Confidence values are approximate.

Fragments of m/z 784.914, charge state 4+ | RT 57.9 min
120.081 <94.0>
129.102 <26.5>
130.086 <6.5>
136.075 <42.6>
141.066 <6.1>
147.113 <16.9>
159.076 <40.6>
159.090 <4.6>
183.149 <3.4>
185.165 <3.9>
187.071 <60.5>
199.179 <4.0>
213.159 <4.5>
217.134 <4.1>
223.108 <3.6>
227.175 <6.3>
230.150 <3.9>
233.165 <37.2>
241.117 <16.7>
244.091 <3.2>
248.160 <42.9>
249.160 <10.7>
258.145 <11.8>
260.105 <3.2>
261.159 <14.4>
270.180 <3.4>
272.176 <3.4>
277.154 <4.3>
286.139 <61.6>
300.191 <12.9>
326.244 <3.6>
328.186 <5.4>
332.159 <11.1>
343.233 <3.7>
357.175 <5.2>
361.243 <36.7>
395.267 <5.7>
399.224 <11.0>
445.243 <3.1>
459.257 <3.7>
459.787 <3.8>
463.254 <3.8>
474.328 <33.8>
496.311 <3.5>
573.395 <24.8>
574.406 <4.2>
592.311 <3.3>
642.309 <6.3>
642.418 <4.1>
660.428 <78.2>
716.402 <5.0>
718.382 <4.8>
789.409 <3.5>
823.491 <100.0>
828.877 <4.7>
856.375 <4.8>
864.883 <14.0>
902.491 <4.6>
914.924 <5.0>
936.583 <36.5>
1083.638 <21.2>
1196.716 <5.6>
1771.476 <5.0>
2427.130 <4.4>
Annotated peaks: 120.081 immonium F, 129.102 y1-H2O, 130.086 y1-NH3, 136.075 immonium Y, 147.113 y1, 159.076 a2, 159.090 immonium W, 185.165 int VL-CO, 187.071 b2, 199.179 int LL-CO, 213.159 int VL, 227.175 int LL, 230.150 y2-H2O, 233.165 int LF-CO, 244.091 int DQ, 248.160 y2, 249.160 int LY-CO, 258.145 a3, 261.159 int LF, 270.180 int GVL, 277.154 int LY, 286.139 b3, 300.191 int SVL, 326.244 int VLL, 328.186 int VLD, 343.233 y3-H2O, 357.175 int LDQ, 361.243 y3, 399.224 b4, 459.787 y8-H2O++, 463.254 int LYSV, 474.328 y4, 573.395 y5, 642.309 b6, 642.418 y6-H2O, 660.428 y6, 823.491 y7, 856.375 b15-NH3++, 864.883 b15++, 936.583 y8, 1083.638 y9, 1196.716 y10
Plausible peptides: {"DAVLDQYSM(ox)WGNKFGVLLFLYSVLLTK": "99%"}
PTMs: oxidation on M9; Chemical formula: C149H226N32O40S; Source protein: Ubiquitin carboxyl-terminal hydrolase MINDY-3 (MINDY3, Q9H8M7); Residues: 166-192

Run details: Sample species: Homo sapiens. Peptides were generated by digestion with trypsin. The data were collected using HCD fragmentation.